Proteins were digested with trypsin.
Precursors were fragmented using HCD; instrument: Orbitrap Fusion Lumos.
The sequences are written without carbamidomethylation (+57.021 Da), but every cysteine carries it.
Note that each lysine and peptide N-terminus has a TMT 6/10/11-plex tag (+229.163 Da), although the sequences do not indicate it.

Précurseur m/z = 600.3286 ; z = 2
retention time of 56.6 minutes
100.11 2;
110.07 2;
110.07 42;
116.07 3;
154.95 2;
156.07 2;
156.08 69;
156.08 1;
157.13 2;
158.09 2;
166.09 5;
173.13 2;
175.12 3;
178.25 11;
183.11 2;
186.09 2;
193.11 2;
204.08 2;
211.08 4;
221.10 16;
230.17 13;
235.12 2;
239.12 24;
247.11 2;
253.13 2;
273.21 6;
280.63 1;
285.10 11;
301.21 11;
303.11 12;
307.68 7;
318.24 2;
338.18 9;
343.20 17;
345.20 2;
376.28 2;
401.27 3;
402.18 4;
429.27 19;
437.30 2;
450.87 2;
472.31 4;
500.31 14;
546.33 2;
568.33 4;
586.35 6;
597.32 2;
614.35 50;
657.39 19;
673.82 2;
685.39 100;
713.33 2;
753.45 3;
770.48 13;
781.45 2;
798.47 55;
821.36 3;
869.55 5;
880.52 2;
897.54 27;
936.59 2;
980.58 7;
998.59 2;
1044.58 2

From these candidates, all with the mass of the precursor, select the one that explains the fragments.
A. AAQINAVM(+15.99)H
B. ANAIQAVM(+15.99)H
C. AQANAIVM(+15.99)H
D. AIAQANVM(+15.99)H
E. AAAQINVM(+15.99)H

Option C. Ion types: b and y; matched: 8 for A, 7 for B, 11 for C, 7 for D and 7 for E.

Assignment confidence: 0.99
Interpreted peaks: 685.39 -> b(5)+, 156.08 -> y(1)+, 798.47 -> b(6)+, 614.35 -> b(4)+, 110.07 -> imm(H), 897.54 -> b(7)+, 239.12 -> y(2)-CH4SO+, 657.39 -> a(5)+, 429.27 -> b(2)+, 500.31 -> b(3)+, 770.48 -> a(6)+, 230.17 -> cleaved tag, 303.11 -> y(2)+, 301.21 -> b(1)+, 285.10 -> y(2)-H2O+, 338.18 -> y(3)-CH4SO+, 980.58 -> b(8)-CH4SO+, 273.21 -> a(1)+, 586.35 -> a(4)+, 869.55 -> a(7)+, 472.31 -> a(3)+, 402.18 -> y(3)+, 568.33 -> prec-CH4SO++, 401.27 -> a(2)+, 186.09 -> int AN, 781.45 -> b(6)-NH3+, 1044.58 -> b(8)+, 880.52 -> b(7)-NH3+, 158.09 -> int AN-CO, 247.11 -> int VM(+15.99), 597.32 -> b(4)-NH3+